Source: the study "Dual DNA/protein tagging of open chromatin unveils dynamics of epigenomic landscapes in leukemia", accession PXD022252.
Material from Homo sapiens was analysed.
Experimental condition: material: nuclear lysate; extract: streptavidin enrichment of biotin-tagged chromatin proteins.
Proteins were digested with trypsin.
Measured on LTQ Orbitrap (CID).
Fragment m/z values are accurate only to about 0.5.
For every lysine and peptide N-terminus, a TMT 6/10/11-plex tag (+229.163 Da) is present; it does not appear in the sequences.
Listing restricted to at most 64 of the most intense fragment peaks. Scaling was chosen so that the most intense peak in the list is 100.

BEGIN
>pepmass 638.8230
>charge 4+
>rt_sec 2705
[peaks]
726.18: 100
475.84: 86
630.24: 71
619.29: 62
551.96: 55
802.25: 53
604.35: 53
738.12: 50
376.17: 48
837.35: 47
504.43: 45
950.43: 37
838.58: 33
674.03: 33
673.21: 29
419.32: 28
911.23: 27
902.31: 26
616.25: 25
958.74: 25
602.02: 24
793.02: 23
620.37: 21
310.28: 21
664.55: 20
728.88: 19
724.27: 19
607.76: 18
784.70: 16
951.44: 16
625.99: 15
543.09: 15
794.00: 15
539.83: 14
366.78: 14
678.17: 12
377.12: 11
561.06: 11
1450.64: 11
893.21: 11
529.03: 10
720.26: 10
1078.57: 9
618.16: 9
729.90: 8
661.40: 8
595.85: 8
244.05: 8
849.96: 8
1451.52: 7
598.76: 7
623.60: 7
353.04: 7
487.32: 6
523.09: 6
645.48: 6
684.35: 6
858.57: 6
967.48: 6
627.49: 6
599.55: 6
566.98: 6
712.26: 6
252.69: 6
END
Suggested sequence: DSEYLLQENEPDGTLDQK [firm, 99%]
Modifications: only the fixed ones
Calculated monoisotopic mass: 2551.2695 Da
Error: -2.6 ppm
Explained intensity: 69%
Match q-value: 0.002
Protein: ATP-dependent DNA/RNA helicase DHX36 (DHX36, Q9H2U1)
Position in protein: 166-183
Taxon: Homo sapiens
Peak identities: 252.69 y(2)^2 | 310.28 y(3)^2 | 366.78 y(4)^2 | 376.17 y(1) | 377.12 y(1)+i | 419.32 b(5)^2 | 475.84 b(6)^2 | 487.32 y(2)-17 | 504.43 y(2) | 539.83 b(7)^2 | 551.96 y(8)^2 | 604.35 b(8)^2 | 616.25 y(9)^2 | 619.29 y(3) | 620.37 y(3)+i | 661.40 b(9)^2 | 673.21 y(10)^2 | 724.27 b(4) | 726.18 b(10)^2 | 728.88 y(11)-18^2 | 738.12 y(11)^2 | 793.02 y(12)-18^2 | 802.25 y(12)^2 | 837.35 b(5) | 858.57 y(13)^2 | 902.31 b(14)-18^2 or b(14)-17^2 | 911.23 b(14)^2 | 950.43 b(6) | 951.44 b(6)+i | 967.48 b(15)^2 | 1078.57 b(7) | 1450.64 b(10) | 1451.52 b(10)+i